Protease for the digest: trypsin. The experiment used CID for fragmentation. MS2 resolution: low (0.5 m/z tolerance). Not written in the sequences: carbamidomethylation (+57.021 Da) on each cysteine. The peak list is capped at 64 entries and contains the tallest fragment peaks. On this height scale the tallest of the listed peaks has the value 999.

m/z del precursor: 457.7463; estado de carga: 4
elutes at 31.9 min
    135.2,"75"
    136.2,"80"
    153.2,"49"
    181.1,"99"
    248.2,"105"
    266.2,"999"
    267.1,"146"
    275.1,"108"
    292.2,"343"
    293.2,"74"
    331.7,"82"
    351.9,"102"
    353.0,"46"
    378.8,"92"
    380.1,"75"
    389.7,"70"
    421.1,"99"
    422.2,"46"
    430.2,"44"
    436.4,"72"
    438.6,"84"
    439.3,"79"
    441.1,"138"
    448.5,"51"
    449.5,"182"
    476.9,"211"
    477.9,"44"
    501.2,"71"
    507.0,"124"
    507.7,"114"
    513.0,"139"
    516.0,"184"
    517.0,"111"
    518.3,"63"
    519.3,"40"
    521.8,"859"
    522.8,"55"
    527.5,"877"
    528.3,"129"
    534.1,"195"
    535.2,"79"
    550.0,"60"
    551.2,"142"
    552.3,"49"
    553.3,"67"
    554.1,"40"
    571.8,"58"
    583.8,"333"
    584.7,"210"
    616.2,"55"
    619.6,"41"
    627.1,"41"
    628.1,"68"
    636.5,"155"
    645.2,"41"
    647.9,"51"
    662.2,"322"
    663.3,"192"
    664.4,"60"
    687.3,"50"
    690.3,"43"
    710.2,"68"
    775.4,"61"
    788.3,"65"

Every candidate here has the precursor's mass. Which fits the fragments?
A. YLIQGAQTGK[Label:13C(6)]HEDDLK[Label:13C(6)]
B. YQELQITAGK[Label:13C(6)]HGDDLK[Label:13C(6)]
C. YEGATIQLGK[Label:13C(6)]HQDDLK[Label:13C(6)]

YQELQITAGK[Label:13C(6)]HGDDLK[Label:13C(6)], candidate B. The matched b and y ions number 11 for A, 20 for B and 11 for C.

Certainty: 99%
Fragment assignments: {"153.2": "y1", "266.2": "y2", "553.3": "y5", "690.3": "y6", "441.1": "y8^2", "476.9": "y9^2", "527.5": "y10^2", "351.9": "y10^3", "583.8": "y11^2", "647.9": "y12^2", "292.2": "b2", "421.1": "b3", "534.1": "b4", "662.2": "b5", "775.4": "b6", "521.8": "b14^3", "248.2": "y2-H2O", "275.1": "b2-NH3", "645.2": "b5-NH3"}